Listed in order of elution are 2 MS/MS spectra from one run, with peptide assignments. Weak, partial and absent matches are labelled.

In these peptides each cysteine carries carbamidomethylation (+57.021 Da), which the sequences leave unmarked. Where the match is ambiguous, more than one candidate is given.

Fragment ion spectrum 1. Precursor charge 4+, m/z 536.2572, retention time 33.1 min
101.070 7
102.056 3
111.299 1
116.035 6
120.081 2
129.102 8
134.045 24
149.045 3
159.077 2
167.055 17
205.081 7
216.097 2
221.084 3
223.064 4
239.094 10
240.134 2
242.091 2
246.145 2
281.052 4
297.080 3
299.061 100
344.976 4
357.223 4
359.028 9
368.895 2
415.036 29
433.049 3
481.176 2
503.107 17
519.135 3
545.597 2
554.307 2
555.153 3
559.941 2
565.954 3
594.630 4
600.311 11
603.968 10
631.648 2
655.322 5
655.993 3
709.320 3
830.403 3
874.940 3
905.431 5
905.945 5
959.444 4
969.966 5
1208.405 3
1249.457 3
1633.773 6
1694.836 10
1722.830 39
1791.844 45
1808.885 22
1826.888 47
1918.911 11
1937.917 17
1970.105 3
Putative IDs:
1. RSLQDTEEKSRSFSASQAD - probable, 90%
Calculated mass: 2140.9985 Da | Matched intensity: 36% | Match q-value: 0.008 | Source protein: Pro-glucagon (GCG, P01275) | Observed mass: 2141.000 Da
Ions assigned:
101.070 7 immonium Q
102.056 3 immonium E
111.299 1 ?
116.035 6 y1-H2O
120.081 2 immonium F
129.102 8 ?
134.045 24 y1
149.045 3 ?
159.077 2 ?
167.055 17 ?
205.081 7 y2
216.097 2 ?
221.084 3 ?
223.064 4 ?
239.094 10 ?
240.134 2 ?
242.091 2 ?
246.145 2 ?
281.052 4 ?
297.080 3 ?
299.061 100 ?
344.976 4 ?
357.223 4 b3
359.028 9 ?
368.895 2 ?
415.036 29 ?
433.049 3 ?
481.176 2 ?
503.107 17 ?
519.135 3 ?
545.597 2 ?
554.307 2 ?
555.153 3 ?
559.941 2 ?
565.954 3 ?
594.630 4 ?
600.311 11 b5
603.968 10 b16+++
631.648 2 ?
655.322 5 ?
655.993 3 ?
709.320 3 ?
830.403 3 b7
874.940 3 ?
905.431 5 b16++
905.945 5 ?
959.444 4 b8
969.966 5 ?
1208.405 3 ?
1249.457 3 ?
1633.773 6 b14-H2O
1694.836 10 a15
1722.830 39 b15
1791.844 45 b16-H2O
1808.885 22 ?
1826.888 47 ?
1918.911 11 ?
1937.917 17 b17
1970.105 3 ?

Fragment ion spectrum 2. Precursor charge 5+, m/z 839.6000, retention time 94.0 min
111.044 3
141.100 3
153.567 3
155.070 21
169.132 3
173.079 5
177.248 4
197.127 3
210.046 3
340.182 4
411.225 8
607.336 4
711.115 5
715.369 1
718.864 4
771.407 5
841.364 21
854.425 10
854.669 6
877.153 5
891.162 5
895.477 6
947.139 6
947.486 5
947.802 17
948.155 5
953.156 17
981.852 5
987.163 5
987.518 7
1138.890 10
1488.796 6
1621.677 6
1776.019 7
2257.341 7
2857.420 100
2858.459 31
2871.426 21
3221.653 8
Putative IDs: not identified
Observed mass: 4192.964 Da

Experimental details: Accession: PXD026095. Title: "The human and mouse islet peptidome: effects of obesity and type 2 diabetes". Species listed for the study: Homo sapiens and Mus musculus. The peptides were analyzed without enzymatic digestion. Run on Q Exactive.